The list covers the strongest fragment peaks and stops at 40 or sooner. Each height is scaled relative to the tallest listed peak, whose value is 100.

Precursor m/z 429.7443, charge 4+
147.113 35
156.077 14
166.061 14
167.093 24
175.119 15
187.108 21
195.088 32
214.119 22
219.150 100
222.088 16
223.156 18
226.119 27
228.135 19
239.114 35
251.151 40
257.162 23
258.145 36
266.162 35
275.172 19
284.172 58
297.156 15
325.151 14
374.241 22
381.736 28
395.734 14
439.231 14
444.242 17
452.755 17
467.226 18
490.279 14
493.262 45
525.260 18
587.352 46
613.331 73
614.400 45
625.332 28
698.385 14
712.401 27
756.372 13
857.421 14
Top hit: HLKPSQVNPQGGVVQK, probability 90%
PTMs: none | Error: +0.1 ppm | Explained intensity: 40% | Bonds covered: 7 of 15 | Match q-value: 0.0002 | Protein: Large ribosomal subunit protein uL24 (rplX, Q8RIG6) | Location: 56-71 | Organism: Fusobacterium nucleatum | Neutral mass: 1714.948 Da | Residues the ladder does not order: H1-L2, K3-V7, P9-Q10, G11-V13
Ions assigned:
b12-H2O(2+) 613.33
y6 587.35
b2 251.15
y2-NH3 258.15
y1 147.11
b14-H2O(2+) 712.40
y2-H2O 257.16
y3 374.24
GGV internal 214.12
y2 275.17
a2 223.16
b8(2+) 452.76
b8-NH3(2+) 444.24
QVNP internal 439.23
b7(2+) 395.73
y7-NH3 698.39

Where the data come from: The sample was taken from Fusobacterium nucleatum subsp. nucleatum ATCC 23726. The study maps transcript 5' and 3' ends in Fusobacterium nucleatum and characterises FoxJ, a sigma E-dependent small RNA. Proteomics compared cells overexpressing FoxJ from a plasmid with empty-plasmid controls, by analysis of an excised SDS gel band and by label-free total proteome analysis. Conditions of this sample: strain: ATCC 23726; material: cells; genome: NZ_CP028109.1. The peptides come from proteins digested with trypsin. The measurements used Orbitrap Fusion as the mass spectrometer and HCD for fragmentation.